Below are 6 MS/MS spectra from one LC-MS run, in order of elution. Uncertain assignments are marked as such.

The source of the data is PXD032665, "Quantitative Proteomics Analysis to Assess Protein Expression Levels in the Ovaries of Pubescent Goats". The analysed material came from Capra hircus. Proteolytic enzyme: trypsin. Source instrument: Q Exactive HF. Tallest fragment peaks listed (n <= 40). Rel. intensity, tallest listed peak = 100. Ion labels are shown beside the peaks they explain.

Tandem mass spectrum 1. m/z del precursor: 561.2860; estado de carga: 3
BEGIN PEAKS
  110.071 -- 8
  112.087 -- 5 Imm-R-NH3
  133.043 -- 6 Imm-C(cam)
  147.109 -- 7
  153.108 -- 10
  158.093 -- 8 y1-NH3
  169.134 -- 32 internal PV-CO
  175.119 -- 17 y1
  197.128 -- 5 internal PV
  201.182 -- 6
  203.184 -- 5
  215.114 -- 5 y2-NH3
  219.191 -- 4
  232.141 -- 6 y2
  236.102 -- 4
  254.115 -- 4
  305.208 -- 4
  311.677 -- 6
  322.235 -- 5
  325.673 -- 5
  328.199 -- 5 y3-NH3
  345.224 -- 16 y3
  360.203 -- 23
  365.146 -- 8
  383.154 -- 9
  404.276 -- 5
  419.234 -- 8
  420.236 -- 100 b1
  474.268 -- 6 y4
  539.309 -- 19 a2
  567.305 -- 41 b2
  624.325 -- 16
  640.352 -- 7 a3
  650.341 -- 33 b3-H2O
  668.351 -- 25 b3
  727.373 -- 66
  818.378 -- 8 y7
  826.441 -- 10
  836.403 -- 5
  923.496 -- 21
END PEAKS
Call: [iTRAQ8plex]-DFTPVC[Carbamidomethyl]T[Dehydrated]TELGR (speculative) or [iTRAQ8plex]-DFTPVC[Carbamidomethyl]TT[Dehydrated]ELGR (speculative) or [iTRAQ8plex]-DFT[Dehydrated]PVC[Carbamidomethyl]TTELGR (speculative)

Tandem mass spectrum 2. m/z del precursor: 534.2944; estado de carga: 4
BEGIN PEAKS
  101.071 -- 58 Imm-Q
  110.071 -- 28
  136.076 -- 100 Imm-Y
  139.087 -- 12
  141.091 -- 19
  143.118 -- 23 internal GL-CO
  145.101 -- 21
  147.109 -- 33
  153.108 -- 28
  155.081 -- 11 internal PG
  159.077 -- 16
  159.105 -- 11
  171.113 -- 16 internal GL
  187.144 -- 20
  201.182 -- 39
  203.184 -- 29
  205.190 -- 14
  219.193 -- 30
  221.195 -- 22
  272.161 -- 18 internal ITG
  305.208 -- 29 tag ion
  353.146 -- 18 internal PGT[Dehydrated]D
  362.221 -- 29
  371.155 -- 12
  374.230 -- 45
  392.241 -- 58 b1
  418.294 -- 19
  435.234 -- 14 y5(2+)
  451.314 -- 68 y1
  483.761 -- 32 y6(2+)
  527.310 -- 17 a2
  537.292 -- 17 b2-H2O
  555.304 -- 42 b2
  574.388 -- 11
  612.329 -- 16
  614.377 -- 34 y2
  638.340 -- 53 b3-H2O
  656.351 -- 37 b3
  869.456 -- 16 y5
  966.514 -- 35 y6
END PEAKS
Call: [iTRAQ8plex]-SYTITGLQPGT[Dehydrated]DYK[iTRAQ8plex] (tentative) or [iTRAQ8plex]-SYTITGLQPGTD[Dehydrated]YK[iTRAQ8plex] (speculative)

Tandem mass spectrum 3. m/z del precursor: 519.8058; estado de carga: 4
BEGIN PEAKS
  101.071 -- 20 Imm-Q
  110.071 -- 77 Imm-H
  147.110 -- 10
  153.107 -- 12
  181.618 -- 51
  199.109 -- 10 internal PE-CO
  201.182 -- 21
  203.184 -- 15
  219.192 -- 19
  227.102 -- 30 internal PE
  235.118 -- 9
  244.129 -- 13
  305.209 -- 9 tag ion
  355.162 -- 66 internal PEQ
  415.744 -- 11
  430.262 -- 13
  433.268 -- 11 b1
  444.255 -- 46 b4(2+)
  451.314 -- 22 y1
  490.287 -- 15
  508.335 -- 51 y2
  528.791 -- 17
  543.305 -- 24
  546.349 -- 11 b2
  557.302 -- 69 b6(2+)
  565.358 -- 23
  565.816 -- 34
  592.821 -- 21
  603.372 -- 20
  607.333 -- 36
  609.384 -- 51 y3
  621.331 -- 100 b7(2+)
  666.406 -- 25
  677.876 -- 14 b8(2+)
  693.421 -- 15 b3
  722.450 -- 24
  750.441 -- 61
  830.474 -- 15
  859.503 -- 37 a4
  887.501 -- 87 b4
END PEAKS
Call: [iTRAQ8plex]-QLFH[Carbamidomethyl]PEQLITGK[iTRAQ8plex] (tentative) or [iTRAQ8plex]-QLFHPE[Carbamidomethyl]QLITGK[iTRAQ8plex] (speculative)

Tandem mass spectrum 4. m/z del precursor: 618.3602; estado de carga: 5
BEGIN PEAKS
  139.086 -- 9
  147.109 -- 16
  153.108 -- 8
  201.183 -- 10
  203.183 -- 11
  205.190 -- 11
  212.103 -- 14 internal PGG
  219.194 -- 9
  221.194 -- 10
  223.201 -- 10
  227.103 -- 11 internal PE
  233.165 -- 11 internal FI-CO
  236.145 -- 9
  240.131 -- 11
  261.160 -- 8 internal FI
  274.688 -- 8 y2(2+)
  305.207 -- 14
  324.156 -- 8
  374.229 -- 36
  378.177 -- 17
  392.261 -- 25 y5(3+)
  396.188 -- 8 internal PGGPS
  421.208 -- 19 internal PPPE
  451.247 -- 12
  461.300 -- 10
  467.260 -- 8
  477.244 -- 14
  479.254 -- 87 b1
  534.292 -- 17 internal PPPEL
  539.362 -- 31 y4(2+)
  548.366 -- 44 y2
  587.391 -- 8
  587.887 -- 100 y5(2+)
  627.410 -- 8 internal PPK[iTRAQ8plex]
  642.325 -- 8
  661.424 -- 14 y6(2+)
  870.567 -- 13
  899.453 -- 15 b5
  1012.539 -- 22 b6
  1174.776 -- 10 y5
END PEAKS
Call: [iTRAQ8plex]-C[Propionamide]PPPELPGGPSVFIFPPK[iTRAQ8plex]PK[iTRAQ8plex] (tentative)

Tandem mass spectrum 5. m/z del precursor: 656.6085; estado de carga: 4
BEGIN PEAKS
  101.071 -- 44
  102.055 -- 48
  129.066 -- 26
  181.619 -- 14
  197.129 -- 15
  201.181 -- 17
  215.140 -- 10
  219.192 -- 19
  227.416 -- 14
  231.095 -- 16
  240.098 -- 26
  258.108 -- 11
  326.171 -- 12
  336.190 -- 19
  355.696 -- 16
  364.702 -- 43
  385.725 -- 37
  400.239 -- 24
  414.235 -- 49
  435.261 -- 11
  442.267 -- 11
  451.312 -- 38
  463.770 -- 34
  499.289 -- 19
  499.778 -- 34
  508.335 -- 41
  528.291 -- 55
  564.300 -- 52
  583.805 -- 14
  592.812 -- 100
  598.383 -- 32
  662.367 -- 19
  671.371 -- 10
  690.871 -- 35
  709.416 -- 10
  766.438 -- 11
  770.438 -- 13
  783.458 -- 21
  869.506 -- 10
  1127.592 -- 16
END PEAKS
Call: unknown

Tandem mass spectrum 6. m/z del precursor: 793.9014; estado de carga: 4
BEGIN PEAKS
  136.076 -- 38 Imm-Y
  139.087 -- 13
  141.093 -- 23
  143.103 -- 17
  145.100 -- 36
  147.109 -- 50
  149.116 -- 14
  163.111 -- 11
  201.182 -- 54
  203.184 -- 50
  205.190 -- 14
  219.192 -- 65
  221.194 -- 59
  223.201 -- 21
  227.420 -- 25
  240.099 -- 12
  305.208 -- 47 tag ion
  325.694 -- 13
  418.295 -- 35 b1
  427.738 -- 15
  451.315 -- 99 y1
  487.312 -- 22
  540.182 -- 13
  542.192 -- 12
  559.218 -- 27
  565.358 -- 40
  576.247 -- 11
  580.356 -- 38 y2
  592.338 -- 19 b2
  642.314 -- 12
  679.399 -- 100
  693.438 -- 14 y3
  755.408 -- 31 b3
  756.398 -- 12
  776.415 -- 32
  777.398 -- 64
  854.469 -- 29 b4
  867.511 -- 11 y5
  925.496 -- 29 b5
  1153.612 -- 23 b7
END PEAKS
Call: [iTRAQ8plex]-LC[Propionamide]YVALDFEQEMATAASSSSLEK[iTRAQ8plex] (tentative)